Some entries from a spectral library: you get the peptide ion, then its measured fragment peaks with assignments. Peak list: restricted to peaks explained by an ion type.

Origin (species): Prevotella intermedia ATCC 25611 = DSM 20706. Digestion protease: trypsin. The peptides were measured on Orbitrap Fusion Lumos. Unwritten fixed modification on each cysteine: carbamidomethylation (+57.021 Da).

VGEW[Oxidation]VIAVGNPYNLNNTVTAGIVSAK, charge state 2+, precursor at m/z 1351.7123
284.1976/159 (internal VIA)
286.1405/151 (b3)
302.1501/153 (internal W[Oxidation]V)
305.1823/610 (y3)
389.1465/450 (internal GEW[Oxidation])
404.2512/409 (y4)
470.2041/191 (b4-18)
488.2149/826 (b4)
569.2728/183 (b5-18)
574.3570/598 (y6)
587.2836/476 (b5)
645.3940/377 (y7)
700.3669/154 (b6)
716.3400/159 (internal PYNLNN)
746.4412/716 (y8)
753.3932/237 (b7-18)
771.4044/484 (b7)
845.5094/279 (y9)
946.5595/274 (y10)
1060.6058/186 (y11)
1174.6420/418 (y12)
1287.7258/266 (y13)
1401.7682/272 (y14)
1644.8651/161 (y16-17)
1661.8859/999 (y16)
1775.9209/202 (y17)
1832.9481/648 (y18)
1932.0278/149 (y19)
Match probability: 0.90

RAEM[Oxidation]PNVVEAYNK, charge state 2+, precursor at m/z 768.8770
129.1021/398 (y1-18)
136.0754/276 (immonium Y)
147.1125/197 (y1)
235.1074/71 (internal AY)
244.1290/179 (y2-17)
261.1558/378 (y2)
357.1892/96 (b3)
407.6976/257 (b7^2)
424.2195/217 (y3)
457.2324/121 (b8^2)
495.2575/137 (y4)
504.2255/101 (b4)
521.7530/186 (b9^2)
624.2980/160 (y5)
723.3697/113 (y6)
736.8787/999 (precursor-64^2)
750.3913/104 (b7-64)
760.3636/209 (precursor-17^2)
786.3948/74 (a7)
814.3869/217 (b7)
849.4594/72 (b8-64)
885.4651/101 (a8)
913.4559/180 (b8)
978.5015/202 (b9-64)
1033.5294/78 (y9)
1042.4990/332 (b9)
1049.5376/171 (b10-64)
1113.5369/351 (b10)
1212.6013/199 (b11-64)
1248.6042/119 (a11)
1276.5975/179 (b11)
1390.6432/75 (b12)
1391.6345/77 (b12 isotope)
Match probability: 0.99

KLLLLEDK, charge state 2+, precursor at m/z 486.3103
84.0807/607 (immonium K-17)
86.0963/237 (immonium L/I)
101.1073/85 (a1)
129.1023/999 (y1-18)
130.0863/93 (y1-17)
147.1129/193 (y1)
199.1808/81 (internal LL-28)
214.1921/34 (a2)
224.1761/58 (b2-18)
225.1602/87 (b2-17)
227.1758/164 (internal LL)
242.1870/67 (b2)
244.1299/40 (y2-18)
262.1401/289 (y2)
338.2446/50 (b3-17)
340.2599/113 (internal LLL)
355.2709/50 (b3)
358.1618/40 (internal LED)
373.1725/113 (y3-18)
391.1830/138 (y3)
468.3544/39 (b4)
471.2462/48 (internal LLED)
477.7981/107 (precursor-17^2)
504.2671/220 (y4)
581.4385/41 (b5)
617.3508/249 (y5)
710.4829/40 (b6)
730.4346/578 (y6)
825.5060/37 (b7)
843.5186/403 (y7)
Match probability: 0.99